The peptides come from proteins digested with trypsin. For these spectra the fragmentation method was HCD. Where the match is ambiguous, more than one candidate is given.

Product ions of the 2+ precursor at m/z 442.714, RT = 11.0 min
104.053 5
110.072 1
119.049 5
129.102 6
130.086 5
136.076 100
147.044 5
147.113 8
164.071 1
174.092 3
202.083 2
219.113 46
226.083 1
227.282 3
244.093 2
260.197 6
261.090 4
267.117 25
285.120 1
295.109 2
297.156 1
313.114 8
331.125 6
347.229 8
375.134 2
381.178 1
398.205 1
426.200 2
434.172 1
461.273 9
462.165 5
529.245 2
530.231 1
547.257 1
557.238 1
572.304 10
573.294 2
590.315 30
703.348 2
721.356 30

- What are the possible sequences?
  {"YMENSLK": "99%"}

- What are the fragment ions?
  immonium M at 104.05, y1-H2O at 129.10, y1-NH3 at 130.09, immonium Y at 136.08, y1 at 147.11, int NS at 202.08, int EN-H2O at 226.08, int EN at 244.09, y2 at 260.20, int ME at 261.09, a2 at 267.12, b2 at 295.11, int ENS-H2O at 313.11, int ENS at 331.13, y3 at 347.23, int MEN at 375.13, y4 at 461.27, int MENS at 462.17, y5-H2O at 572.30, y5-NH3 at 573.29, y5 at 590.32, y6-H2O at 703.35, y6 at 721.36

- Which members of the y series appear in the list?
  y1, y2, y3, y4, y5 and y6.

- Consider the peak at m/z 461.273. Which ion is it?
  The annotation at m/z 461.273 is y4, which stands for the last 4 residues (NSLK), charge 1+.

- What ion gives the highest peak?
  m/z 136.076 corresponds to immonium Y, i.e. the immonium ion of tyrosine.